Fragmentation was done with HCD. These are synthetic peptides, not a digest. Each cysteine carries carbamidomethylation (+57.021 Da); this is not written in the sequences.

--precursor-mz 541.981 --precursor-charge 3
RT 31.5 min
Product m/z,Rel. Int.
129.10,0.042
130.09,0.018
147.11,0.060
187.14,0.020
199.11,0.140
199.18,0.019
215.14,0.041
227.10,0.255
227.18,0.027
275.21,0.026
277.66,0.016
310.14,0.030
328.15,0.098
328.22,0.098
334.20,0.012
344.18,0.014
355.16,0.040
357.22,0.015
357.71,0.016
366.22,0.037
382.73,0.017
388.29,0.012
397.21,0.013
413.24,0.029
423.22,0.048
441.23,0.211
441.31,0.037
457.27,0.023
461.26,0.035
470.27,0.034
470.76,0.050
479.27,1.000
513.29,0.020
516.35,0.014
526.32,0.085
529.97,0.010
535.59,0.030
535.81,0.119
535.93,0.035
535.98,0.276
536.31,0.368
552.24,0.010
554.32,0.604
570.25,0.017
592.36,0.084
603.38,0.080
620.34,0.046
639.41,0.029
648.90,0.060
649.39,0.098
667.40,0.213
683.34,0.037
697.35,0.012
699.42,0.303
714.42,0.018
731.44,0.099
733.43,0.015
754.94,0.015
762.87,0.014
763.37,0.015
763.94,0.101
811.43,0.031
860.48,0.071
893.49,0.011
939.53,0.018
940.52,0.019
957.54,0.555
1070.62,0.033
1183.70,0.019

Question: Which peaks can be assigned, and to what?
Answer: 147.11 y1 +K, 275.21 y2 +K, 388.29 y3 +I, 516.35 y4 +Q, 603.38 y5 +S, 731.44 y6 +Q, 366.22 y6^2+, 860.48 y7 +E, 957.54 y8 +P, 479.27 y8^2+, 1070.62 y9 +I, 535.81 y9^2+, 1183.70 y10 +I, 592.36 y10^2+, 648.90 y11^2+ +I, 699.42 y12^2+ +T, 763.94 y13^2+ +E, 227.10 b2 +PE, 328.15 b3 +T, 441.23 b4 +I, 554.32 b5 +I, 667.40 b6 +I, 893.49 b8 +PE, 129.10 y1-H2O, 130.09 y1-NH3, 714.42 y6-NH3, 357.22 y6-H2O^2+, 357.71 y6-NH3^2+, 939.53 y8-H2O, 940.52 y8-NH3, 470.27 y8-H2O^2+, 470.76 y8-NH3^2+, 754.94 y13-H2O^2+, 310.14 b3-H2O, 423.22 b4-H2O, 649.39 b6-H2O, 199.11 a2, 413.24 a4, 526.32 a5, 639.41 a6, 535.98 p-H2O^3+, 536.31 p-NH3^3+, 187.14 int TI-CO, 199.18 int II-CO, 215.14 int TI, 227.18 int II, 328.22 int TII, 344.18 int ETI, 355.16 int PEQ, 441.31 int TIII, 457.27 int ETII, 570.25 int PEQSQ, 683.34 int PEQSQI

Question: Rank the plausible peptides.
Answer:
- PETIIIPEQSQIKK (prob. 0.99)

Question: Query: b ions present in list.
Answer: b2, b3, b4, b5, b6 and b8.

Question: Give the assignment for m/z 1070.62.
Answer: m/z 1070.62, ion y9, the last 9 residues (IPEQSQIKK), charge 1+.

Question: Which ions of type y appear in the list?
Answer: y1, y2, y3, y4, y5, y6, y7, y8, y9, y10, y11, y12 and y13.